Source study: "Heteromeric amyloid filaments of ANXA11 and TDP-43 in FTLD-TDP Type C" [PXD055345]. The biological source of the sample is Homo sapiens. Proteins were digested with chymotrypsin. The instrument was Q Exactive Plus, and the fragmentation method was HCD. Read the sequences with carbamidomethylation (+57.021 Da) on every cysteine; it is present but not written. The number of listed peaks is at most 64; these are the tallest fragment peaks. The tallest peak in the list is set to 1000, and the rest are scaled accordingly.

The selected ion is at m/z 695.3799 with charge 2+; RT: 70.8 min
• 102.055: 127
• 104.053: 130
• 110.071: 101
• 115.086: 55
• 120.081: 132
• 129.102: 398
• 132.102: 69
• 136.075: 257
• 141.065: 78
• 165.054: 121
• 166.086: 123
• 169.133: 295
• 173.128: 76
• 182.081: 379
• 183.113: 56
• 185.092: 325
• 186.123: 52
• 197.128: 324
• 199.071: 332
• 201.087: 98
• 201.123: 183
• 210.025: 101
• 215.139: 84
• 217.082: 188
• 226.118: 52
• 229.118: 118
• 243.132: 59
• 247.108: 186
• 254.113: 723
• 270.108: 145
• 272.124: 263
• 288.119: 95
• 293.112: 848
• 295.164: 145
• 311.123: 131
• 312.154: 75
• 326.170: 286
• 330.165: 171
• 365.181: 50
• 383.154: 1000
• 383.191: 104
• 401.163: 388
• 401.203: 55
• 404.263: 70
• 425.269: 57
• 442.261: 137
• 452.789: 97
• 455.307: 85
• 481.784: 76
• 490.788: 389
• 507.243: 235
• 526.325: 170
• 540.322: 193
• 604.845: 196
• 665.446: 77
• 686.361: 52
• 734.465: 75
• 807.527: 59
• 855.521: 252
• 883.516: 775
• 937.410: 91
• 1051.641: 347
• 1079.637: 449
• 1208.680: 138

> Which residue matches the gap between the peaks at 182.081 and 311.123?
It works out to 129.042, which fits glutamate (E) (residue mass 129.043).

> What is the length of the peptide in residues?
Residue count: 12.

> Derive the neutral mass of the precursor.
Result 1388.745 Da; calc: (m/z − 1.00728) × 2.

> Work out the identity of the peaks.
{"182.081": "y1 +Y", "311.123": "y2 +E", "507.243": "y4 +PV", "186.123": "b2 +GK", "455.307": "b4 +LR", "665.446": "b6 +PI", "883.516": "b8 +SM", "442.261": "b8^2+", "490.788": "b9^2+ +P", "1079.637": "b10 +V", "540.322": "b10^2+", "1208.680": "b11 +E", "604.845": "b11^2+", "293.112": "y2-18", "734.465": "b7-18", "481.784": "b9-18^2+", "855.521": "a8", "1051.641": "a10", "326.170": "internal PVE", "102.055": "imm E", "104.053": "imm M", "136.075": "imm Y"}

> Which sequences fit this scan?
- GKLRPISMPVEY 99%

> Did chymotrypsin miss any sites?
1, on the C-terminal side of L3.